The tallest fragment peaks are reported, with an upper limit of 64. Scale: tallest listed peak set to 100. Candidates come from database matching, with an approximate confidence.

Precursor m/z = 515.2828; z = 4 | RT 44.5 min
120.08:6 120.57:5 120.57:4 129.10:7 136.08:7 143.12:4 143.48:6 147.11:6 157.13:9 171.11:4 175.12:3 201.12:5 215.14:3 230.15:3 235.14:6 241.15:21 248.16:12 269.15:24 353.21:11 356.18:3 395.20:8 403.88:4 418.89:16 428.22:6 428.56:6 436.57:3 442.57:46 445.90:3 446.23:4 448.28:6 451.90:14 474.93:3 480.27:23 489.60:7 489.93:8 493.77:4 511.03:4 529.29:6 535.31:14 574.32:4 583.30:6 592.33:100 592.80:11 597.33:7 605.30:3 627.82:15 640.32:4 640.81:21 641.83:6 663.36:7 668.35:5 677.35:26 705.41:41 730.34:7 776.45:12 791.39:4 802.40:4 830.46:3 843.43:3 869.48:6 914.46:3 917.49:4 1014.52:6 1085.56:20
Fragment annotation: {"147.11": "y1 +K", "248.16": "y2 +T", "448.28": "y4 +SI", "535.31": "y5 +S", "592.33": "y6 +G", "705.41": "y7 +I", "353.21": "y7 2+", "776.45": "y8 +A", "597.33": "y17 3+", "269.15": "b2 +(+26)-IE", "356.18": "b3 +S", "395.20": "b10 3+", "641.83": "b11 2+ +V", "428.22": "b11 3+", "677.35": "b12 2+ +A", "451.90": "b12 3+", "489.60": "b13 3+ +I", "129.10": "y1-H2O", "230.15": "y2-H2O", "574.32": "y6-H2O", "583.30": "b10-H2O 2+", "668.35": "b12-H2O 2+", "241.15": "a2", "511.03": "precursor-NH3 4+", "143.12": "internal-GL-CO", "171.11": "internal-GL", "201.12": "internal-SI", "215.14": "internal-IT", "428.56": "b11 3+ iso1", "489.93": "b13 3+ iso1"}
Proposed sequence: (+26)-IESEGLRKEDVAIGSSITK, very likely, 85%
Calculated mass: 2057.1004 Da | Matched intensity: 58% | Backbone bonds with an ion: 10 of 18 | Protein: Condensin complex subunit 1 (dpy-28, Q9U2M1) | Taxon: Caenorhabditis elegans | Observed mass: 2057.102 Da

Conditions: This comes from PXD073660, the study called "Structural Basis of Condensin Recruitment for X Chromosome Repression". Sample from Caenorhabditis elegans. Conditions of this sample: treatment: BS3 cross-linking; dose: 0.5 mM BS3; extract: in-gel trypsin digest of cross-linked bands. Protease used: trypsin. Mass spectrometer: Orbitrap Ascend.